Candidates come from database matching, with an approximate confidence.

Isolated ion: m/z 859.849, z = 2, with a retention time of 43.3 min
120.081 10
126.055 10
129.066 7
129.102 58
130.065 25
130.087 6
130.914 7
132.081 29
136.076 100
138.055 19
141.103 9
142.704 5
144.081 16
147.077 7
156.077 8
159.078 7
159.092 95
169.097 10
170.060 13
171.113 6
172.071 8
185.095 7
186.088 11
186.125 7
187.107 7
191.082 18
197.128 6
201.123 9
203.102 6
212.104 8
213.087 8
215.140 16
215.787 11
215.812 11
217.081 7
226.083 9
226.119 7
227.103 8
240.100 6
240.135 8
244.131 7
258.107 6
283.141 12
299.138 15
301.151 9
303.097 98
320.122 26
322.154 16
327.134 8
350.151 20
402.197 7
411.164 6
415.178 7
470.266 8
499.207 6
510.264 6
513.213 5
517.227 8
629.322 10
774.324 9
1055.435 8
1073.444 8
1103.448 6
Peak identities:
m/z 136.076: imm Y
m/z 159.092: imm W
m/z 172.071: internal GGG
m/z 283.141: b3-H2O
m/z 301.151: b3
m/z 320.122: y2
m/z 402.197: b4
m/z 499.207: b5-H2O
m/z 513.213: internal YYW
m/z 517.227: b5
m/z 774.324: b7
m/z 1055.435: b11-H2O
m/z 1073.444: b11
Top hit: DGKTDEQGGGQYYWD [likely, 75%]
Neutral mass: 1717.683 Da

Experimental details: Conditions of this sample: material: conidial surface peptides (trypsin shaving); medium: potato dextrose agar. Peptides were produced with trypsin as the protease. MS/MS acquired on Q Exactive HF.